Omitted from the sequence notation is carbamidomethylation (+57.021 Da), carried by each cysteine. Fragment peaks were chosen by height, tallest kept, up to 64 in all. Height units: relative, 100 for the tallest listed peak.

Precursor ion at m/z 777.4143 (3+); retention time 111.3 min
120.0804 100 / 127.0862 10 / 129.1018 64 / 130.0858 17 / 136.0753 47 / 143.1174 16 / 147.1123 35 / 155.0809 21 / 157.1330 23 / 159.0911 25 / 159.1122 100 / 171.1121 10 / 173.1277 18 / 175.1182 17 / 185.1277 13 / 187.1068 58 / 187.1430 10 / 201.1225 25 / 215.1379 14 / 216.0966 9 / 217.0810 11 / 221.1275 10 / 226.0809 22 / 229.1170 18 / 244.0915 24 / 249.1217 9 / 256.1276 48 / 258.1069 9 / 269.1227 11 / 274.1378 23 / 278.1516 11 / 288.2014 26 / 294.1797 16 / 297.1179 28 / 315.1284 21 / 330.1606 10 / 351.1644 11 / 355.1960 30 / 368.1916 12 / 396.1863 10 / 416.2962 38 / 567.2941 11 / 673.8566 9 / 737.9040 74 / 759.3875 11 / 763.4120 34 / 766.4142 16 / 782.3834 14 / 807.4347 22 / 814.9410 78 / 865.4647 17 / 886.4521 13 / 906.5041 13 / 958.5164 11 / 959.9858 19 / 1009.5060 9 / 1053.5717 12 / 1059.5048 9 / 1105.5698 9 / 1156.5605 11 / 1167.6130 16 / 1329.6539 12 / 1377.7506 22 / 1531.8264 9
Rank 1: SVSVLDTPGPPINFVFEDIRK [99%]
Formula: C107H168N26O32 | Precursor mass error: -4.6 ppm | Bonds covered: 13 of 20 | Protein's organism: Mus musculus | Neutral mass: 2329.221 Da | Specificity: one end was not made by the enzyme
Identified fragments:
ion	m/z
a2	159.11
Imm-F	120.08
y14(2+)	814.94
y12(2+)	737.90
y1-H2O	129.10
b2	187.11
b3-H2O	256.13
y3	416.30
y1	147.11
b4-H2O	355.20
internal LD-CO	201.12
b3	274.14
y11	1377.75
y6	807.43
internal PG	155.08
internal LD	229.12
y1-NH3	130.09
y15(2+)	865.46
y9	1167.61
y13(2+)	766.41
y7	906.50
y8	1053.57
internal DT	217.08
internal PG-CO	127.09
y13	1531.83

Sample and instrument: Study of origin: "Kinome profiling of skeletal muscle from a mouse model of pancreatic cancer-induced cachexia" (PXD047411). The sample was sourced from Mus musculus. Proteins were cut into peptides with trypsin. Instrument used: Q Exactive HF. Fragmentation used: HCD.